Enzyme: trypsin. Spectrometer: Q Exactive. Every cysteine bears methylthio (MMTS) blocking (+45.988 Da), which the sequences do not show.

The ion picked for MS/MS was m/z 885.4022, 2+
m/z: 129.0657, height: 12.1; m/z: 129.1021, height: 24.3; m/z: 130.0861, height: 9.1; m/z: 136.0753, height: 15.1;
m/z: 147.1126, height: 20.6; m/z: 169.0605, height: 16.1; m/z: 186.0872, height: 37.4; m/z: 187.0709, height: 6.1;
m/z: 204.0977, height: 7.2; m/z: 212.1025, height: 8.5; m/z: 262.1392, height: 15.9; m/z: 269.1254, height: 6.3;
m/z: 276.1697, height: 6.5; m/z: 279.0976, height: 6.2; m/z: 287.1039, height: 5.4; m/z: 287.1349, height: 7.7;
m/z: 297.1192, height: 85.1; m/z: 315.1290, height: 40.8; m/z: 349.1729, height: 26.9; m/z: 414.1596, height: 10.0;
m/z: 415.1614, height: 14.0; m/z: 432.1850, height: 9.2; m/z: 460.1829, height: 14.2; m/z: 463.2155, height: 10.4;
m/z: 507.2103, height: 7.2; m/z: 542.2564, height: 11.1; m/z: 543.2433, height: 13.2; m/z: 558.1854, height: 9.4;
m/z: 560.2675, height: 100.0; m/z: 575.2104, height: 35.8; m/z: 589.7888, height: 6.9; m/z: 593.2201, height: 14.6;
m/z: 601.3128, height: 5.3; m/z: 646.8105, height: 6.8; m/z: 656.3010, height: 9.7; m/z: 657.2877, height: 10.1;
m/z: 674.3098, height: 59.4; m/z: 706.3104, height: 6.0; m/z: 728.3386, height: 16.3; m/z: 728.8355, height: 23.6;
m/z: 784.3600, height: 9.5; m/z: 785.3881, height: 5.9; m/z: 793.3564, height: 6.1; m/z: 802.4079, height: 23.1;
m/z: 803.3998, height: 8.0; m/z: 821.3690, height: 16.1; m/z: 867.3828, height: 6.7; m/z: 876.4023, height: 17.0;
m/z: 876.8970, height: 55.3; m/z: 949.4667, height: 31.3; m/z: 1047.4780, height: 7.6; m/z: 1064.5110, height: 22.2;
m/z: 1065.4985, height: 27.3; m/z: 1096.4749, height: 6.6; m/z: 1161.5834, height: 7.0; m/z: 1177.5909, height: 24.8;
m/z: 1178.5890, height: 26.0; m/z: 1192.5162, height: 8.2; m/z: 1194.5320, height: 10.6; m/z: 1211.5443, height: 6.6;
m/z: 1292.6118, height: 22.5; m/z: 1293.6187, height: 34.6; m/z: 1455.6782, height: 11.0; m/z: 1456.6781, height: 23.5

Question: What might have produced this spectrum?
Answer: EGQYDLDFKNPNSDK
How sure: high, 99%

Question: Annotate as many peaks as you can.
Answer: 129.1021 y1-H2O | 130.0861 y1-NH3 | 136.0753 immonium Y | 147.1126 y1 | 169.0605 b2-H2O | 186.0872 int. GQ | 187.0709 b2 | 212.1025 int. NP | 262.1392 y2 | 276.1697 int. FK | 279.0976 int. YD | 287.1349 a3 | 297.1192 b3-H2O | 315.1290 b3 | 349.1729 y3 | 414.1596 int. PNSD | 460.1829 b4-H2O | 463.2155 y4 | 507.2103 int. YDLD | 542.2564 y5-H2O | 543.2433 y5-NH3 | 560.2675 y5 | 575.2104 b5-H2O | 593.2201 b5 | 646.8105 y11++ | 656.3010 y6-H2O | 657.2877 y6-NH3 | 674.3098 y6 | 706.3104 b6 | 728.3386 y12++ | 728.8355 y12++ 13C | 785.3881 y7-NH3 | 802.4079 y7 | 876.4023 precursor-H2O++ | 876.8970 precursor-NH3++ | 949.4667 y8 | 1047.4780 y9-NH3 | 1064.5110 y9 | 1177.5909 y10 | 1178.5890 y10 13C | 1192.5162 b10-H2O | 1292.6118 y11 | 1293.6187 y11 13C | 1455.6782 y12